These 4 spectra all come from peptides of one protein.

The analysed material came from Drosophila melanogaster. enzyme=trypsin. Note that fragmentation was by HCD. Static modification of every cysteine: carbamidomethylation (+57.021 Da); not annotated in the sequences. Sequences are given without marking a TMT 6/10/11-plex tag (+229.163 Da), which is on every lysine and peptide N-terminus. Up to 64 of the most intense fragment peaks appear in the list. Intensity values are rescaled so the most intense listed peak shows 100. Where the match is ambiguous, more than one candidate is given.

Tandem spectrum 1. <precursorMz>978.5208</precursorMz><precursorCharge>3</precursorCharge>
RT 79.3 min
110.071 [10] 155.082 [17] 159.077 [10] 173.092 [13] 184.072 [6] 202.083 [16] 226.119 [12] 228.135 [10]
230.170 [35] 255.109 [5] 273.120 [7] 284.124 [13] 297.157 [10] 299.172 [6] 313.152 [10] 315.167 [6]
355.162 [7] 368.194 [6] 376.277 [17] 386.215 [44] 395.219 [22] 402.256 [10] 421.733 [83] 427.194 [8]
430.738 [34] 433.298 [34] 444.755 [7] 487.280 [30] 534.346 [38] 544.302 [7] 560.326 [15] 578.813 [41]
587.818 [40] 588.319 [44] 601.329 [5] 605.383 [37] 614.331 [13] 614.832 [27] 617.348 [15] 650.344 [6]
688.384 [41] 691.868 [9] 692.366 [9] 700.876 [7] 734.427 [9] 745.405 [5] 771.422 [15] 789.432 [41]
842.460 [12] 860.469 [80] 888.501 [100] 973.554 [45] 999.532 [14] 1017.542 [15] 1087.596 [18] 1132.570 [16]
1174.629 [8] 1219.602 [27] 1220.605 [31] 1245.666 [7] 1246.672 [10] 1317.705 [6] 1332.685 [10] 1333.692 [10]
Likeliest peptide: ATSAGATALNSAATALLSDEPGEATGK
Probability correct: 99%
Other candidates: none
Peak annotations:
110.071 [10][unassigned] 155.082 [17][PG internal] 159.077 [10][SA internal] 173.092 [13][AT internal] 184.072 [6][NS-H2O internal] 202.083 [16][NS internal] 226.119 [12][unassigned] 228.135 [10][LN internal]
230.170 [35][cleaved tag] 255.109 [5][NSA-H2O internal] 273.120 [7][NSA internal] 284.124 [13][EPG internal] 297.157 [10][LNS-H2O internal] 299.172 [6][ALN internal] 313.152 [10][unassigned] 315.167 [6][LNS internal]
355.162 [7][PGEA internal] 368.194 [6][unassigned] 376.277 [17][y1] 386.215 [44][unassigned] 395.219 [22][unassigned] 402.256 [10][b2] 421.733 [83][unassigned] 427.194 [8][unassigned]
430.738 [34][unassigned] 433.298 [34][y2] 444.755 [7][y7^2] 487.280 [30][unassigned] 534.346 [38][y3] 544.302 [7][unassigned] 560.326 [15][b4] 578.813 [41][unassigned]
587.818 [40][unassigned] 588.319 [44][unassigned] 601.329 [5][unassigned] 605.383 [37][y4] 614.331 [13][unassigned] 614.832 [27][unassigned] 617.348 [15][b5] 650.344 [6][unassigned]
688.384 [41][b6] 691.868 [9][unassigned] 692.366 [9][unassigned] 700.876 [7][unassigned] 734.427 [9][y5] 745.405 [5][unassigned] 771.422 [15][b7-H2O] 789.432 [41][b7]
842.460 [12][b8-H2O] 860.469 [80][b8] 888.501 [100][y7] 973.554 [45][b9] 999.532 [14][y8-H2O] 1017.542 [15][y8] 1087.596 [18][b10] 1132.570 [16][y9]
1174.629 [8][b11] 1219.602 [27][y10] 1220.605 [31][y10 iso1] 1245.666 [7][b12] 1246.672 [10][b12 iso1] 1317.705 [6][unassigned] 1332.685 [10][y11] 1333.692 [10][y11 iso1]

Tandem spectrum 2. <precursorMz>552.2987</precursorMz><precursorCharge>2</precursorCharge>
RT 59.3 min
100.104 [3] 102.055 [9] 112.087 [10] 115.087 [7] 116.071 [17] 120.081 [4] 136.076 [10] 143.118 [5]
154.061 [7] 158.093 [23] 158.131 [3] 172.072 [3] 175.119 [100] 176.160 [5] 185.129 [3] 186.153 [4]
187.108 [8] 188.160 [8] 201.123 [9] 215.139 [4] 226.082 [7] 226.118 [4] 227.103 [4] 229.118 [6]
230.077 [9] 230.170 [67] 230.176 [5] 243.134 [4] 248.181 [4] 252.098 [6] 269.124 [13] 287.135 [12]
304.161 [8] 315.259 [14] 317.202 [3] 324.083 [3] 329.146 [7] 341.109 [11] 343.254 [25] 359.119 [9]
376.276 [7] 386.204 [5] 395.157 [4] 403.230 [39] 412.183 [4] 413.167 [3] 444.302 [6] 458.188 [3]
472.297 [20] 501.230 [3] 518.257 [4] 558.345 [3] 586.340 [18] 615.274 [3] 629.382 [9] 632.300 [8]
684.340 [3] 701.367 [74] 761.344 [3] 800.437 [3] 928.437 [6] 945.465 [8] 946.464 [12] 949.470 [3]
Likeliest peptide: LENDVER
Probability correct: 99%
Other candidates: none
Peak annotations:
100.104 [3][unassigned] 102.055 [9][imm(E)] 112.087 [10][imm(R-NH3)] 115.087 [7][unassigned] 116.071 [17][unassigned] 120.081 [4][unassigned] 136.076 [10][unassigned] 143.118 [5][unassigned]
154.061 [7][unassigned] 158.093 [23][y1-NH3] 158.131 [3][unassigned] 172.072 [3][unassigned] 175.119 [100][y1] 176.160 [5][unassigned] 185.129 [3][unassigned] 186.153 [4][unassigned]
187.108 [8][unassigned] 188.160 [8][unassigned] 201.123 [9][VE-CO internal] 215.139 [4][unassigned] 226.082 [7][unassigned] 226.118 [4][unassigned] 227.103 [4][unassigned] 229.118 [6][VE internal]
230.077 [9][ND internal] 230.170 [67][cleaved tag] 230.176 [5][unassigned] 243.134 [4][unassigned] 248.181 [4][unassigned] 252.098 [6][unassigned] 269.124 [13][unassigned] 287.135 [12][y2-NH3]
304.161 [8][y2] 315.259 [14][a1] 317.202 [3][unassigned] 324.083 [3][unassigned] 329.146 [7][NDV internal] 341.109 [11][END-H2O internal] 343.254 [25][b1] 359.119 [9][END internal]
376.276 [7][unassigned] 386.204 [5][y3-NH3] 395.157 [4][unassigned] 403.230 [39][y3] 412.183 [4][unassigned] 413.167 [3][unassigned] 444.302 [6][a2] 458.188 [3][ENDV internal]
472.297 [20][b2] 501.230 [3][y4-NH3] 518.257 [4][y4] 558.345 [3][a3] 586.340 [18][b3] 615.274 [3][y5-NH3] 629.382 [9][unassigned] 632.300 [8][y5]
684.340 [3][b4-NH3] 701.367 [74][b4] 761.344 [3][y6] 800.437 [3][b5] 928.437 [6][unassigned] 945.465 [8][unassigned] 946.464 [12][unassigned] 949.470 [3][unassigned]

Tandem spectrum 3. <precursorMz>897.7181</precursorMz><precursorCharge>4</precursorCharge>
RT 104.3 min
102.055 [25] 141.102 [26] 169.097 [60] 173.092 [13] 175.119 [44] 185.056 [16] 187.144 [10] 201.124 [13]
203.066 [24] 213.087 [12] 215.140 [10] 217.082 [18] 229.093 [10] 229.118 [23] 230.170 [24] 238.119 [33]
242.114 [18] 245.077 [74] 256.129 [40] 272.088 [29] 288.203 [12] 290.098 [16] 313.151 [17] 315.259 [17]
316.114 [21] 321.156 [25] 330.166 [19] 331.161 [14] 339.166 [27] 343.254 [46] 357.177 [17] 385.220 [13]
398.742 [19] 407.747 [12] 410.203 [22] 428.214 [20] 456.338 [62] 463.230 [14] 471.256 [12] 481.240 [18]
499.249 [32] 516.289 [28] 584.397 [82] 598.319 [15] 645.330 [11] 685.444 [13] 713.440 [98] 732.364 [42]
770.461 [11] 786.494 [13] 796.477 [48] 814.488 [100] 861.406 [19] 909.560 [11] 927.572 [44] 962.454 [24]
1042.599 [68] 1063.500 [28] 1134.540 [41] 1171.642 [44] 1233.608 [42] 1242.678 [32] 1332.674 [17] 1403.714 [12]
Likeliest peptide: LLQETIDEALSDSLPASTAAVVATTESENNIR
Probability correct: 99%
Other candidates: none
Peak annotations:
102.055 [25][imm(E)] 141.102 [26][PA-CO internal] 169.097 [60][PA internal] 173.092 [13][TA internal] 175.119 [44][y1] 185.056 [16][SD-H2O internal] 187.144 [10][TI-CO internal] 201.124 [13][LS internal]
203.066 [24][SD internal] 213.087 [12][unassigned] 215.140 [10][TI internal] 217.082 [18][ES internal] 229.093 [10][NN internal] 229.118 [23][ID internal] 230.170 [24][cleaved tag] 238.119 [33][PAS-H2O internal]
242.114 [18][unassigned] 245.077 [74][DE internal] 256.129 [40][PAS internal] 272.088 [29][SDS-H2O internal] 288.203 [12][y2] 290.098 [16][SDS internal] 313.151 [17][unassigned] 315.259 [17][a1]
316.114 [21][DEA internal] 321.156 [25][unassigned] 330.166 [19][TID internal] 331.161 [14][ASTA internal] 339.166 [27][unassigned] 343.254 [46][b1] 357.177 [17][PAST internal] 385.220 [13][y3-NH3]
398.742 [19][unassigned] 407.747 [12][unassigned] 410.203 [22][unassigned] 428.214 [20][PASTA internal] 456.338 [62][b2] 463.230 [14][unassigned] 471.256 [12][unassigned] 481.240 [18][unassigned]
499.249 [32][PASTAA internal] 516.289 [28][y4] 584.397 [82][b3] 598.319 [15][unassigned] 645.330 [11][y5] 685.444 [13][a4] 713.440 [98][b4] 732.364 [42][y6]
770.461 [11][unassigned] 786.494 [13][a5] 796.477 [48][b5-H2O] 814.488 [100][b5] 861.406 [19][y7] 909.560 [11][b6-H2O] 927.572 [44][b6] 962.454 [24][y8]
1042.599 [68][b7] 1063.500 [28][y9] 1134.540 [41][y10] 1171.642 [44][b8] 1233.608 [42][y11] 1242.678 [32][b9] 1332.674 [17][y12] 1403.714 [12][y13]

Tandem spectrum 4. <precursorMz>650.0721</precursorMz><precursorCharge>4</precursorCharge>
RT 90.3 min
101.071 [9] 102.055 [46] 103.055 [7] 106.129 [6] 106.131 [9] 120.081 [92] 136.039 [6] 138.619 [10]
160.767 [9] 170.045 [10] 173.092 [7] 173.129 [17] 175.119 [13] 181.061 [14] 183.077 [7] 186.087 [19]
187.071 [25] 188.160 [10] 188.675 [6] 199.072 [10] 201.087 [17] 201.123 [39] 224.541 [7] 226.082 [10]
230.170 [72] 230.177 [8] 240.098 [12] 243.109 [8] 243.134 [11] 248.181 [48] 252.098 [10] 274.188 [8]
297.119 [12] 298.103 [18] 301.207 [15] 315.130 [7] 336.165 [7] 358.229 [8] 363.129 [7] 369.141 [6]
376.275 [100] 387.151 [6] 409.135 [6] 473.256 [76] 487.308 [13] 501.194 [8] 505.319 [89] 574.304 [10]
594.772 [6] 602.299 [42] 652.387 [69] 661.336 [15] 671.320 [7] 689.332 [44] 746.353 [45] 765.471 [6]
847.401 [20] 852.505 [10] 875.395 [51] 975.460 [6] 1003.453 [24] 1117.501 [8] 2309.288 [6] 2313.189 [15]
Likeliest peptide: AGDESGEQNAEADIESLFEK
Probability correct: 99%
Other candidates: none
Peak annotations:
101.071 [9][imm(Q)] 102.055 [46][imm(E)] 103.055 [7][unassigned] 106.129 [6][unassigned] 106.131 [9][unassigned] 120.081 [92][imm(F)] 136.039 [6][unassigned] 138.619 [10][unassigned]
160.767 [9][unassigned] 170.045 [10][unassigned] 173.092 [7][AE-CO internal] 173.129 [17][SL-CO internal] 175.119 [13][unassigned] 181.061 [14][unassigned] 183.077 [7][AE-H2O internal] 186.087 [19][NA internal]
187.071 [25][GE internal] 188.160 [10][unassigned] 188.675 [6][unassigned] 199.072 [10][unassigned] 201.087 [17][AE internal] 201.123 [39][SL internal] 224.541 [7][unassigned] 226.082 [10][unassigned]
230.170 [72][cleaved tag] 230.177 [8][unassigned] 240.098 [12][unassigned] 243.109 [8][QN internal] 243.134 [11][IE internal] 248.181 [48][unassigned] 252.098 [10][unassigned] 274.188 [8][unassigned]
297.119 [12][GEQ-H2O internal] 298.103 [18][unassigned] 301.207 [15][b1] 315.130 [7][GEQ internal] 336.165 [7][unassigned] 358.229 [8][b2] 363.129 [7][unassigned] 369.141 [6][unassigned]
376.275 [100][y1] 387.151 [6][AEAD internal] 409.135 [6][unassigned] 473.256 [76][b3] 487.308 [13][y2-H2O] 501.194 [8][unassigned] 505.319 [89][y2] 574.304 [10][a4]
594.772 [6][unassigned] 602.299 [42][b4] 652.387 [69][y3] 661.336 [15][a5] 671.320 [7][b5-H2O] 689.332 [44][b5] 746.353 [45][b6] 765.471 [6][y4]
847.401 [20][a7] 852.505 [10][y5] 875.395 [51][b7] 975.460 [6][a8] 1003.453 [24][b8] 1117.501 [8][b9] 2309.288 [6][unassigned] 2313.189 [15][unassigned]

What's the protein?
LD15904p (pzg, Q9VP57).

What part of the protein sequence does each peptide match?
LENDVER (144-150), LLQETIDEALSDSLPASTAAVVATTESENNIR (460-491), ATSAGATALNSAATALLSDEPGEATGK (521-547), AGDESGEQNAEADIESLFEK (548-567).

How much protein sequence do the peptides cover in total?
The peptides cover 86 of the 996 residues, i.e. 9%.